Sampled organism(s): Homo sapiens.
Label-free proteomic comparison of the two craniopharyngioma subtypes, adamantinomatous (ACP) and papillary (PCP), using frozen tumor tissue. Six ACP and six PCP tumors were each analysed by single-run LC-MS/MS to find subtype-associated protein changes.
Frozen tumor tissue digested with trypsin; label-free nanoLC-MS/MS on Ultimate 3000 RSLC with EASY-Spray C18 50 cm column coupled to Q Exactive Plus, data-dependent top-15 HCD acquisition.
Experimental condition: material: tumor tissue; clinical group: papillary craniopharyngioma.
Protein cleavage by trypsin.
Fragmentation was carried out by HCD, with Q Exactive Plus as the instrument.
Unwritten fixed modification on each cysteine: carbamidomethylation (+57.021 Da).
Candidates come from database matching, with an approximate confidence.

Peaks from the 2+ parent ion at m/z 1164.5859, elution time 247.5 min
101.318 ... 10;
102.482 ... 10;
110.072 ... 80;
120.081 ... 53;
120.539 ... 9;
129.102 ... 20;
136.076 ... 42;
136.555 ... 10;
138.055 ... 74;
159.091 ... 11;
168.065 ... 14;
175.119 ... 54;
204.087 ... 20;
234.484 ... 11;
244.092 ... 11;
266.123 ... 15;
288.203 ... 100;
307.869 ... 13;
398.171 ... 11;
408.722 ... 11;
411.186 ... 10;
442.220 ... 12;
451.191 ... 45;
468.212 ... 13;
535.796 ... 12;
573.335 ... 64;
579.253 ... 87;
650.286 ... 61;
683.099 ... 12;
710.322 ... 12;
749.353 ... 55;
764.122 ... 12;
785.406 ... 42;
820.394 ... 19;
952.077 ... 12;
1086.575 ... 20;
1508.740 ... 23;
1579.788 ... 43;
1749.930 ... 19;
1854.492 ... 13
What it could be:
1. [+42.0106]-AEAHQAVAFQFTVTPDGIDLR (0.99)
Modifications: acetylation on the N-terminus
Precursor mass error: +1.1 ppm
Share of listed intensity explained: 65%
Cleavages seen: 10 of 20
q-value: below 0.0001
Protein match: Carnitine O-palmitoyltransferase 1, liver isoform (CPT1A, P50416)
Protein positions: 2-22
Species: Homo sapiens
Ion assignments:
110.072 imm(H)
120.081 imm(F)
175.119 y1
266.123 internal HQ
288.203 y2
451.191 b4
573.335 y5
579.253 b5
650.286 b6
749.353 b7
785.406 y7
820.394 b8
1086.575 y10
1579.788 y14
1749.930 y16